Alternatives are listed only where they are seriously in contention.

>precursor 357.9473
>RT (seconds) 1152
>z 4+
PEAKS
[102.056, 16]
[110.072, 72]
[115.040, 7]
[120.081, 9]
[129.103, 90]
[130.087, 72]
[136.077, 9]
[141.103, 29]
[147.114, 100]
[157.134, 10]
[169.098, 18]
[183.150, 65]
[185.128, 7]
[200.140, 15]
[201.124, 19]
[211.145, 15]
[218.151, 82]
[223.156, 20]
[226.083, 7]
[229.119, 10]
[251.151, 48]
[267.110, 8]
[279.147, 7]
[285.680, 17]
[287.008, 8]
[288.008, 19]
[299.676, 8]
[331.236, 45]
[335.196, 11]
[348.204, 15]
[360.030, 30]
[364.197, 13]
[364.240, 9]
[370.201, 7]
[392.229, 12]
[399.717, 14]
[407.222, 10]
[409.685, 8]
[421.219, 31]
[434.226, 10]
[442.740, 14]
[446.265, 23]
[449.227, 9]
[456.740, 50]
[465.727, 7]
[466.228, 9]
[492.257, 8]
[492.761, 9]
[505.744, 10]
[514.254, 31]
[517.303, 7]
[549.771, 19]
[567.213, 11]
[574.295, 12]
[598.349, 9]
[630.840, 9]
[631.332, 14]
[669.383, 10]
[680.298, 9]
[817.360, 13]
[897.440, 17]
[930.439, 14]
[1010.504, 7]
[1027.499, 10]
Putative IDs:
#1 APLHLHENADLAK, very strong
PTMs: none | Mass error: +5.6 ppm | Intensity explained: 72% | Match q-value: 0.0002 | From protein: NCK associated protein 1 like (NCKAP1L, A0A9L0SB12) | Protein positions: 549-561 | Organism: Equus caballus | Observed mass: 1427.760 Da | Order not fixed by the main ion series: A1-P2, H4-L5
Peak annotations:
immonium E: 102.056
immonium H: 110.072
y1-H2O: 129.103
y1-NH3: 130.087
a2: 141.103
y1: 147.114
int(LA-CO): 157.134
b2: 169.098
int(PL-CO): 183.150
int(LA): 185.128
y2-H2O: 200.140
y2-NH3: 201.124
int(PL): 211.145
y2: 218.151
int(LH-CO): 223.156
int(DL): 229.119
int(LH): 251.151
int(HE): 267.110
y3: 331.236
b6++: 335.196
int(PLH): 348.204
b7++: 399.717
y4: 446.265
y8++: 449.227
b8++: 456.740
b9++: 492.257
b9++ isotope: 492.761
y5: 517.303
b10++: 549.771
y10++: 574.295
int(PLHLH): 598.349
y11++: 630.840
b6: 669.383
y8: 897.440

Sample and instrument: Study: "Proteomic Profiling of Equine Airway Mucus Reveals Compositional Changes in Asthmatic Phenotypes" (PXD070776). The sample material stems from Equus caballus. Recorded for this sample: material: airway mucus from bronchoalveolar lavage fluid; extract: Alcian Blue precipitated mucus pellet, FASP tryptic digest. The proteins underwent trypsin digestion. Instrument: Q Exactive HF, HCD.